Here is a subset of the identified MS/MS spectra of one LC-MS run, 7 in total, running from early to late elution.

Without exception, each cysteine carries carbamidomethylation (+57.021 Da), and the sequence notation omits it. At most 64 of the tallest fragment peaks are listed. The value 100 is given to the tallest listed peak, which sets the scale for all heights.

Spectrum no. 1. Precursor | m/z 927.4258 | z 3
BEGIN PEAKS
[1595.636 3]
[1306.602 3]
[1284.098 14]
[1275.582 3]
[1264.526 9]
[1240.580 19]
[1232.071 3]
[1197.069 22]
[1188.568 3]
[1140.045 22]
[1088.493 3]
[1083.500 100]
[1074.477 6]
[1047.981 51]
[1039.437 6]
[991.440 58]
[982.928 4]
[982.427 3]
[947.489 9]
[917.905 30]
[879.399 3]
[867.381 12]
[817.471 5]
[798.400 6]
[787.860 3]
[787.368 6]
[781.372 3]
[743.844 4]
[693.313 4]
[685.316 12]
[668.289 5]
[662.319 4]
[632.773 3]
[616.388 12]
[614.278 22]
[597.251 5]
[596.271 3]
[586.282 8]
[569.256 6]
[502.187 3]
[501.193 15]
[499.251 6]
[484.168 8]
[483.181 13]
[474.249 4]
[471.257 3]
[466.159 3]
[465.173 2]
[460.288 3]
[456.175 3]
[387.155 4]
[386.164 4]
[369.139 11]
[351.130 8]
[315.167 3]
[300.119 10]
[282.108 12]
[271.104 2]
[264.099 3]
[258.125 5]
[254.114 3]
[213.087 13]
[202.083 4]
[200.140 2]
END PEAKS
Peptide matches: {"DPSSNIALFTCSYGGFDESDRATLR via the M+1 peak": "99%"}
Theoretical neutral mass: 2778.2555 Da | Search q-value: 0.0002
Annotation:
BEGIN PEAKS
[1595.636 3] (?)
[1306.602 3] (y12-NH3)
[1284.098 14] (y23^2)
[1275.582 3] (?)
[1264.526 9] (?)
[1240.580 19] (y22^2)
[1232.071 3] (y22-NH3^2)
[1197.069 22] (y21^2)
[1188.568 3] (?)
[1140.045 22] (y20^2)
[1088.493 3] (?)
[1083.500 100] (y19^2)
[1074.477 6] (?)
[1047.981 51] (y18^2)
[1039.437 6] (?)
[991.440 58] (y17^2)
[982.928 4] (y17-NH3^2)
[982.427 3] (y17-H2O^2)
[947.489 9] (y8)
[917.905 30] (y16^2)
[879.399 3] (?)
[867.381 12] (y15^2)
[817.471 5] (?)
[798.400 6] (b8)
[787.860 3] (?)
[787.368 6] (y14^2)
[781.372 3] (b8-NH3)
[743.844 4] (y13^2)
[693.313 4] (?)
[685.316 12] (b7)
[668.289 5] (b7-NH3)
[662.319 4] (y12^2)
[632.773 3] (?)
[616.388 12] (y5)
[614.278 22] (b6)
[597.251 5] (b6-NH3)
[596.271 3] (b6-H2O)
[586.282 8] (a6)
[569.256 6] (?)
[502.187 3] (?)
[501.193 15] (b5)
[499.251 6] (int. PSSNI)
[484.168 8] (b5-NH3)
[483.181 13] (b5-H2O)
[474.249 4] (y8^2)
[471.257 3] (?)
[466.159 3] (?)
[465.173 2] (?)
[460.288 3] (y4)
[456.175 3] (?)
[387.155 4] (b4)
[386.164 4] (?)
[369.139 11] (b4-H2O)
[351.130 8] (?)
[315.167 3] (int. SNI)
[300.119 10] (b3)
[282.108 12] (b3-H2O)
[271.104 2] (?)
[264.099 3] (?)
[258.125 5] (?)
[254.114 3] (?)
[213.087 13] (b2)
[202.083 4] (int. SN)
[200.140 2] (?)
END PEAKS

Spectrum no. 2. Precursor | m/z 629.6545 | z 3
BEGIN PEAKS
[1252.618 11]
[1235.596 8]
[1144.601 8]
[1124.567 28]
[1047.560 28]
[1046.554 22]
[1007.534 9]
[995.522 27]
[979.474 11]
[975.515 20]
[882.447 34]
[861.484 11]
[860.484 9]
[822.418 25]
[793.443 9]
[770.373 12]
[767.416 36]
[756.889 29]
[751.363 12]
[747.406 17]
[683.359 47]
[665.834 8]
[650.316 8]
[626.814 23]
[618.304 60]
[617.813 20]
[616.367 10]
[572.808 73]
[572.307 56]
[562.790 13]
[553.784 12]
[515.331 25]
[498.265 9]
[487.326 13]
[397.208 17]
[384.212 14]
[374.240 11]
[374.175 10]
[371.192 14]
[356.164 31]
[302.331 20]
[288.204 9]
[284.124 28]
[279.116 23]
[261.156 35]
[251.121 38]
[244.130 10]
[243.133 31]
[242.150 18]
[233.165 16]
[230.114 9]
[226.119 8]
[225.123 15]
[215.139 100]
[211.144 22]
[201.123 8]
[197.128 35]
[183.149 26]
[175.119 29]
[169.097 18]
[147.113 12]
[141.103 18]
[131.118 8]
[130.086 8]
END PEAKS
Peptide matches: {"EIMFLQELDHDNIIR via the M+1 peak": "99%"}
Theoretical neutral mass: 1884.9404 Da | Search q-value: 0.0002
Annotation:
BEGIN PEAKS
[1252.618 11] (y10)
[1235.596 8] (y10-NH3)
[1144.601 8] (?)
[1124.567 28] (y9)
[1047.560 28] (?)
[1046.554 22] (?)
[1007.534 9] (?)
[995.522 27] (y8)
[979.474 11] (?)
[975.515 20] (?)
[882.447 34] (y7)
[861.484 11] (?)
[860.484 9] (?)
[822.418 25] (y13^2)
[793.443 9] (?)
[770.373 12] (?)
[767.416 36] (y6)
[756.889 29] (y12^2)
[751.363 12] (?)
[747.406 17] (?)
[683.359 47] (y11^2)
[665.834 8] (?)
[650.316 8] (?)
[626.814 23] (y10^2)
[618.304 60] (y10-NH3^2)
[617.813 20] (y10-H2O^2)
[616.367 10] (?)
[572.808 73] (?)
[572.307 56] (?)
[562.790 13] (y9^2)
[553.784 12] (y9-H2O^2)
[515.331 25] (y4)
[498.265 9] (y8^2)
[487.326 13] (?)
[397.208 17] (?)
[384.212 14] (y6^2)
[374.240 11] (?)
[374.175 10] (b3)
[371.192 14] (int. LQE)
[356.164 31] (b3-H2O)
[302.331 20] (?)
[288.204 9] (y2)
[284.124 28] (?)
[279.116 23] (int. MF)
[261.156 35] (?)
[251.121 38] (int. MF-CO)
[244.130 10] (?)
[243.133 31] (b2)
[242.150 18] (int. LQ)
[233.165 16] (?)
[230.114 9] (?)
[226.119 8] (?)
[225.123 15] (b2-H2O)
[215.139 100] (a2)
[211.144 22] (?)
[201.123 8] (?)
[197.128 35] (?)
[183.149 26] (?)
[175.119 29] (y1)
[169.097 18] (?)
[147.113 12] (?)
[141.103 18] (?)
[131.118 8] (?)
[130.086 8] (?)
END PEAKS

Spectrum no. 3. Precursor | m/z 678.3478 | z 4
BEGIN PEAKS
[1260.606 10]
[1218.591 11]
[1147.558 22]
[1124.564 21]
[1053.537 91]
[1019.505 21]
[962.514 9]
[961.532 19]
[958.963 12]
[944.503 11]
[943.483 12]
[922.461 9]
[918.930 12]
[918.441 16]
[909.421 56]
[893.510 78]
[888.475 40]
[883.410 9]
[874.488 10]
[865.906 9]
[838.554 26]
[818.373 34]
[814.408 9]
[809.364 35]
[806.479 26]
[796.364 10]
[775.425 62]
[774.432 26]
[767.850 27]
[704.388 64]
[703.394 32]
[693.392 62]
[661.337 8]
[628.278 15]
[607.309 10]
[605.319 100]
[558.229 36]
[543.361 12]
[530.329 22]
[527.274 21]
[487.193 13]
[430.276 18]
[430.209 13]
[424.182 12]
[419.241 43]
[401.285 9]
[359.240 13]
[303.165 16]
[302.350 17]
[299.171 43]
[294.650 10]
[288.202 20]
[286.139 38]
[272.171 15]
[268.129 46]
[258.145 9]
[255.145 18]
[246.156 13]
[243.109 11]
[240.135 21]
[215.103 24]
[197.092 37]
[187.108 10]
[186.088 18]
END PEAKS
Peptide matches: {"DFSHAPLDITHANDTISVAVWFPR via the M+1 peak": "90%"}
Theoretical neutral mass: 2708.3347 Da | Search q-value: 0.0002
Annotation:
BEGIN PEAKS
[1260.606 10] (?)
[1218.591 11] (?)
[1147.558 22] (?)
[1124.564 21] (?)
[1053.537 91] (?)
[1019.505 21] (?)
[962.514 9] (?)
[961.532 19] (y8)
[958.963 12] (b18-H2O^2)
[944.503 11] (y8-NH3)
[943.483 12] (?)
[922.461 9] (?)
[918.930 12] (?)
[918.441 16] (b17^2)
[909.421 56] (b17-H2O^2)
[893.510 78] (?)
[888.475 40] (?)
[883.410 9] (?)
[874.488 10] (y7)
[865.906 9] (b16-H2O^2)
[838.554 26] (?)
[818.373 34] (b15^2)
[814.408 9] (?)
[809.364 35] (b15-H2O^2)
[806.479 26] (?)
[796.364 10] (?)
[775.425 62] (y6)
[774.432 26] (?)
[767.850 27] (b14^2)
[704.388 64] (y5)
[703.394 32] (?)
[693.392 62] (?)
[661.337 8] (?)
[628.278 15] (?)
[607.309 10] (?)
[605.319 100] (y4)
[558.229 36] (b5)
[543.361 12] (?)
[530.329 22] (?)
[527.274 21] (?)
[487.193 13] (b4)
[430.276 18] (?)
[430.209 13] (?)
[424.182 12] (?)
[419.241 43] (y3)
[401.285 9] (?)
[359.240 13] (?)
[303.165 16] (y4^2)
[302.350 17] (?)
[299.171 43] (?)
[294.650 10] (y4-NH3^2)
[288.202 20] (?)
[286.139 38] (?)
[272.171 15] (y2)
[268.129 46] (?)
[258.145 9] (int. SVA)
[255.145 18] (y2-NH3)
[246.156 13] (?)
[243.109 11] (?)
[240.135 21] (int. SVA-H2O)
[215.103 24] (?)
[197.092 37] (?)
[187.108 10] (?)
[186.088 18] (?)
END PEAKS

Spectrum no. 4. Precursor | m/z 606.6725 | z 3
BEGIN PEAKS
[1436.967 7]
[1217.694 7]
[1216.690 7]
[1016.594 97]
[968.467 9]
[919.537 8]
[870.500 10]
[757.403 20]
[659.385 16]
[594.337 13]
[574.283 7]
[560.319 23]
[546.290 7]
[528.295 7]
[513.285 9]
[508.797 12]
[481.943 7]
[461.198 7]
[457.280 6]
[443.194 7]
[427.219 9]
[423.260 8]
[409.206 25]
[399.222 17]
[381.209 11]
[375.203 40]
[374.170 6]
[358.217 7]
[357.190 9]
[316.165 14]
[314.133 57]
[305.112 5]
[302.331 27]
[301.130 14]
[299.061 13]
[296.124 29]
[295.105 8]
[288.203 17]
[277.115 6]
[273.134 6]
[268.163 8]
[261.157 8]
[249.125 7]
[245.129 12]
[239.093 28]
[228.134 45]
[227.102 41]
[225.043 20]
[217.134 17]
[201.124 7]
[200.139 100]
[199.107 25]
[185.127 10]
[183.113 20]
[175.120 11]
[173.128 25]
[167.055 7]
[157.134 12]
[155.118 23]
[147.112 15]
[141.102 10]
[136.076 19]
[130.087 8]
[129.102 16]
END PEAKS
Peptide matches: {"NLFPESIPFLVHYLK via the M+1 peak": "99%"}
Theoretical neutral mass: 1815.9923 Da | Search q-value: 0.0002
Annotation:
BEGIN PEAKS
[1436.967 7] (?)
[1217.694 7] (y10 M+1)
[1216.690 7] (y10)
[1016.594 97] (y8)
[968.467 9] (?)
[919.537 8] (y7)
[870.500 10] (?)
[757.403 20] (int. PFLVHY)
[659.385 16] (y5)
[594.337 13] (int. PFLVH)
[574.283 7] (?)
[560.319 23] (y4)
[546.290 7] (?)
[528.295 7] (?)
[513.285 9] (int. LVHY)
[508.797 12] (y8^2)
[481.943 7] (?)
[461.198 7] (?)
[457.280 6] (int. PFLV)
[443.194 7] (?)
[427.219 9] (int. PESI)
[423.260 8] (y3)
[409.206 25] (?)
[399.222 17] (?)
[381.209 11] (?)
[375.203 40] (b3)
[374.170 6] (int. FPE)
[358.217 7] (?)
[357.190 9] (b3-H2O)
[316.165 14] (?)
[314.133 57] (int. PES)
[305.112 5] (?)
[302.331 27] (?)
[301.130 14] (?)
[299.061 13] (?)
[296.124 29] (int. PES-H2O)
[295.105 8] (?)
[288.203 17] (?)
[277.115 6] (?)
[273.134 6] (?)
[268.163 8] (?)
[261.157 8] (?)
[249.125 7] (?)
[245.129 12] (?)
[239.093 28] (?)
[228.134 45] (b2)
[227.102 41] (?)
[225.043 20] (?)
[217.134 17] (?)
[201.124 7] (?)
[200.139 100] (a2)
[199.107 25] (?)
[185.127 10] (?)
[183.113 20] (?)
[175.120 11] (?)
[173.128 25] (?)
[167.055 7] (?)
[157.134 12] (?)
[155.118 23] (?)
[147.112 15] (y1)
[141.102 10] (?)
[136.076 19] (imm(Y))
[130.087 8] (y1-NH3)
[129.102 16] (y1-H2O)
END PEAKS

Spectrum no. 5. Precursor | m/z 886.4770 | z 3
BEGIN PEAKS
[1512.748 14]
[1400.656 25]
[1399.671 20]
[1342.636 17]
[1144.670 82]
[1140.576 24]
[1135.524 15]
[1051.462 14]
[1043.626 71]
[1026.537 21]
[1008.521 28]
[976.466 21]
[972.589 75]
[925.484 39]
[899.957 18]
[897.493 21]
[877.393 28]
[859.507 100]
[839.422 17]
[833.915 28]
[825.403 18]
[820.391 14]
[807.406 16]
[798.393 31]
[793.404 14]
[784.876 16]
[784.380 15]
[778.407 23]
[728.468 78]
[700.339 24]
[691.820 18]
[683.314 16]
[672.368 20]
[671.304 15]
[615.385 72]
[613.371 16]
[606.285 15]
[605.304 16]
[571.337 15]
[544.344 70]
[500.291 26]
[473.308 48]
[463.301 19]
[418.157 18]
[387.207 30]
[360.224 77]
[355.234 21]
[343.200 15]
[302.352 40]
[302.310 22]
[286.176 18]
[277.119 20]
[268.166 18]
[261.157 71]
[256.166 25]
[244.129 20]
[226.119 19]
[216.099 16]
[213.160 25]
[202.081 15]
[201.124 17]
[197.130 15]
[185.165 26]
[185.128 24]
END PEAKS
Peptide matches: {"VLLHNGSGFTNSDGLTALMIAAIVNK via the M+1 peak": "99%"}
Theoretical neutral mass: 2655.4054 Da | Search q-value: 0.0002
Annotation:
BEGIN PEAKS
[1512.748 14] (b15)
[1400.656 25] (?)
[1399.671 20] (b14)
[1342.636 17] (b13)
[1144.670 82] (y11)
[1140.576 24] (b11)
[1135.524 15] (?)
[1051.462 14] (?)
[1043.626 71] (y10)
[1026.537 21] (b10)
[1008.521 28] (b10-H2O)
[976.466 21] (?)
[972.589 75] (y9)
[925.484 39] (b9)
[899.957 18] (?)
[897.493 21] (a9)
[877.393 28] (?)
[859.507 100] (y8)
[839.422 17] (?)
[833.915 28] (b17-H2O^2)
[825.403 18] (?)
[820.391 14] (?)
[807.406 16] (b16^2)
[798.393 31] (b16-H2O^2)
[793.404 14] (?)
[784.876 16] (?)
[784.380 15] (?)
[778.407 23] (b8)
[728.468 78] (y7)
[700.339 24] (b14^2)
[691.820 18] (b14-NH3^2)
[683.314 16] (?)
[672.368 20] (?)
[671.304 15] (?)
[615.385 72] (y6)
[613.371 16] (?)
[606.285 15] (?)
[605.304 16] (b12-H2O^2)
[571.337 15] (?)
[544.344 70] (y5)
[500.291 26] (?)
[473.308 48] (y4)
[463.301 19] (b4)
[418.157 18] (int. TNSD)
[387.207 30] (int. MIAA)
[360.224 77] (y3)
[355.234 21] (int. AAIV)
[343.200 15] (y3-NH3)
[302.352 40] (?)
[302.310 22] (?)
[286.176 18] (int. LTA)
[277.119 20] (?)
[268.166 18] (int. LTA-H2O)
[261.157 71] (y2)
[256.166 25] (int. IAA)
[244.129 20] (y2-NH3)
[226.119 19] (?)
[216.099 16] (int. TN)
[213.160 25] (b2)
[202.081 15] (int. NS)
[201.124 17] (?)
[197.130 15] (?)
[185.165 26] (a2)
[185.128 24] (int. AL)
END PEAKS

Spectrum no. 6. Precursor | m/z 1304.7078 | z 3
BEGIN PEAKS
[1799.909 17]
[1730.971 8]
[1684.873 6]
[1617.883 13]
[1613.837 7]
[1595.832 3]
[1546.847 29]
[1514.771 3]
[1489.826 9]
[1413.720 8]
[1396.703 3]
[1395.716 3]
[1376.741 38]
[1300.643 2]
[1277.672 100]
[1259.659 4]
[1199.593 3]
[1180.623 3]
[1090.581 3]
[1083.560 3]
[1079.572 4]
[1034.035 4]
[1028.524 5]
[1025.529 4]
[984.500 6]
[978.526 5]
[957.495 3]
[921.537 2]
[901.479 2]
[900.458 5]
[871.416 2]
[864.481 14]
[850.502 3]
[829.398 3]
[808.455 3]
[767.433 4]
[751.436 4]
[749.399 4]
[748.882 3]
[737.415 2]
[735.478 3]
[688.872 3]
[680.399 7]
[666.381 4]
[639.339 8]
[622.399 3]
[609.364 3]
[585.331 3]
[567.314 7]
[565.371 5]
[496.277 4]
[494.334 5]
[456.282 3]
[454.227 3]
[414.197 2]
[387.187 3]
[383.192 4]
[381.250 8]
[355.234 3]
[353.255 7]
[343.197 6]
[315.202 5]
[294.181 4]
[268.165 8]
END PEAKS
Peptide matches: {"TAGIIEEDKAGNTITVADPLGILAGIVPTTNPTSTAIFK via the M+2 peak": "99%"}
Theoretical neutral mass: 3909.0987 Da | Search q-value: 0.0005
Annotation:
BEGIN PEAKS
[1799.909 17] (b18)
[1730.971 8] (y17)
[1684.873 6] (b17)
[1617.883 13] (y16)
[1613.837 7] (b16)
[1595.832 3] (b16-H2O)
[1546.847 29] (y15)
[1514.771 3] (b15)
[1489.826 9] (y14)
[1413.720 8] (b14)
[1396.703 3] (b14-NH3)
[1395.716 3] (b14-H2O)
[1376.741 38] (y13)
[1300.643 2] (b13)
[1277.672 100] (y12)
[1259.659 4] (y12-H2O)
[1199.593 3] (b12)
[1180.623 3] (y11)
[1090.581 3] (b22^2)
[1083.560 3] (?)
[1079.572 4] (y10)
[1034.035 4] (b21^2)
[1028.524 5] (b10)
[1025.529 4] (b21-NH3^2)
[984.500 6] (?)
[978.526 5] (y9)
[957.495 3] (b9)
[921.537 2] (?)
[901.479 2] (?)
[900.458 5] (b18^2)
[871.416 2] (?)
[864.481 14] (y8)
[850.502 3] (?)
[829.398 3] (b8)
[808.455 3] (?)
[767.433 4] (y7)
[751.436 4] (?)
[749.399 4] (?)
[748.882 3] (b15-H2O^2)
[737.415 2] (?)
[735.478 3] (?)
[688.872 3] (y13^2)
[680.399 7] (?)
[666.381 4] (y6)
[639.339 8] (y12^2)
[622.399 3] (?)
[609.364 3] (?)
[585.331 3] (b6)
[567.314 7] (b6-H2O)
[565.371 5] (int. PLGILA)
[496.277 4] (?)
[494.334 5] (int. PLGIL)
[456.282 3] (b5)
[454.227 3] (?)
[414.197 2] (int. PTTN)
[387.187 3] (int. TVAD)
[383.192 4] (int. VADP)
[381.250 8] (int. PLGI)
[355.234 3] (int. AGII)
[353.255 7] (?)
[343.197 6] (b4)
[315.202 5] (a4)
[294.181 4] (y2)
[268.165 8] (int. PLG)
END PEAKS

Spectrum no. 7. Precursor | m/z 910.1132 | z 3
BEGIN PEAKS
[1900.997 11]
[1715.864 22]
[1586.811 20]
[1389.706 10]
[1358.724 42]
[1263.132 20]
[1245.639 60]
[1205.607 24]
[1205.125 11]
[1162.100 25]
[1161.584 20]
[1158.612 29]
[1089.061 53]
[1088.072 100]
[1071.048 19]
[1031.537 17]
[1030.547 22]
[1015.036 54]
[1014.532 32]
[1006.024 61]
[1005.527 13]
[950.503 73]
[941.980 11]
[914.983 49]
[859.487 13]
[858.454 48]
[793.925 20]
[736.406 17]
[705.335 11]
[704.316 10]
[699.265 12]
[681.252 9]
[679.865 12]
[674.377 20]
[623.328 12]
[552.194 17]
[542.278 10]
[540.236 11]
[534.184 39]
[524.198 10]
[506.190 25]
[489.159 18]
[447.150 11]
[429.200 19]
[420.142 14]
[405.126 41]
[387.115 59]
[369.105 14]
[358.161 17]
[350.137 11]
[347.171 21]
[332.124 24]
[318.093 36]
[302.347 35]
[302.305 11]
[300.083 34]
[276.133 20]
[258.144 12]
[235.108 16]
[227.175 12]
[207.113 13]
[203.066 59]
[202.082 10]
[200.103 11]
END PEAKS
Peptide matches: {"DSDSFFQAIEDILSQGDAIRELEK via the M+2 peak": "99%"}
Theoretical neutral mass: 2725.3083 Da | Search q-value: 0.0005
Annotation:
BEGIN PEAKS
[1900.997 11] (?)
[1715.864 22] (y15)
[1586.811 20] (y14)
[1389.706 10] (?)
[1358.724 42] (y12)
[1263.132 20] (?)
[1245.639 60] (y11)
[1205.607 24] (?)
[1205.125 11] (y21^2)
[1162.100 25] (?)
[1161.584 20] (y20^2)
[1158.612 29] (y10)
[1089.061 53] (?)
[1088.072 100] (y19^2)
[1071.048 19] (?)
[1031.537 17] (?)
[1030.547 22] (y9)
[1015.036 54] (y18^2 M+1)
[1014.532 32] (y18^2)
[1006.024 61] (y18-NH3^2)
[1005.527 13] (y18-H2O^2)
[950.503 73] (y17^2)
[941.980 11] (y17-NH3^2)
[914.983 49] (y16^2)
[859.487 13] (?)
[858.454 48] (y15^2)
[793.925 20] (y14^2)
[736.406 17] (y13^2)
[705.335 11] (?)
[704.316 10] (?)
[699.265 12] (b6)
[681.252 9] (b6-H2O)
[679.865 12] (y12^2)
[674.377 20] (y5)
[623.328 12] (y11^2)
[552.194 17] (b5)
[542.278 10] (?)
[540.236 11] (?)
[534.184 39] (b5-H2O)
[524.198 10] (a5)
[506.190 25] (?)
[489.159 18] (?)
[447.150 11] (?)
[429.200 19] (int. AIED)
[420.142 14] (?)
[405.126 41] (b4)
[387.115 59] (b4-H2O)
[369.105 14] (?)
[358.161 17] (int. IED)
[350.137 11] (int. DSF)
[347.171 21] (int. FQA)
[332.124 24] (int. DSF-H2O)
[318.093 36] (b3)
[302.347 35] (?)
[302.305 11] (?)
[300.083 34] (b3-H2O)
[276.133 20] (int. FQ)
[258.144 12] (y2-H2O)
[235.108 16] (int. SF)
[227.175 12] (int. IL)
[207.113 13] (int. SF-CO)
[203.066 59] (b2)
[202.082 10] (?)
[200.103 11] (int. QA)
END PEAKS

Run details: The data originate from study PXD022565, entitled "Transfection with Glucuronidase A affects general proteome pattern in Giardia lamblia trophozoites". Organism: Giardia duodenalis assemblage B. Sample details: strain: WBC6; material: trophozoites; genotype: wild type (untransfected); medium: modified TYI-S-33. Digestion protease: trypsin. The mass spectrometer used was Q Exactive HF, with HCD as the fragmentation method.